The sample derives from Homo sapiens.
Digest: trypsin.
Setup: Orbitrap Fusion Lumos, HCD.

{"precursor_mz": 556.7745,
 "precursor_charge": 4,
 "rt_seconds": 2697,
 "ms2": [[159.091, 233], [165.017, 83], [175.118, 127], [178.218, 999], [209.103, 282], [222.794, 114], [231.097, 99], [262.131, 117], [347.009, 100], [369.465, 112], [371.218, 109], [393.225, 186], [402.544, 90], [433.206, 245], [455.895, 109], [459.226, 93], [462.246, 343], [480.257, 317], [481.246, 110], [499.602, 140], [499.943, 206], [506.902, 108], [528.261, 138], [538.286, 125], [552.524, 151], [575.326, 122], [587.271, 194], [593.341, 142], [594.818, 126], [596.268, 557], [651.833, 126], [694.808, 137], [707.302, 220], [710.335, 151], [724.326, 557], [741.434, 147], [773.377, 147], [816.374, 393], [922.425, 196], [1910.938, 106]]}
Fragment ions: 175.118: y1, 209.103: b2, 262.131: b3-H2O, 393.225: b4, 433.206: y3, 462.246: b5-H2O, 480.257: b5, 552.524: prec-NH3 4+, 575.326: b6-H2O, 587.271: y9 2+, 593.341: b6, 594.818: b10 2+, 596.268: y4, 651.833: b11 2+, 707.302: y5-NH3, 724.326: y5, 816.374: y12 2+, 922.425: y7
Possible sequences:
1. HAALSLSK(gg)EHNPTQYEER, 0.99
Elemental formula: C94H146N30O33; Monoisotopic mass: 2223.0669 Da; Error: +0.9 ppm; Bonds covered: 11 of 17; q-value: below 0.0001; Source protein: Integrin-linked kinase-associated serine/threonine phosphatase 2C (ILKAP, Q9H0C8); Position in protein: 251-268; Taxon: Homo sapiens; Residues the ladder does not order: H1-A2, A3-L4, S7-E9, P12-T13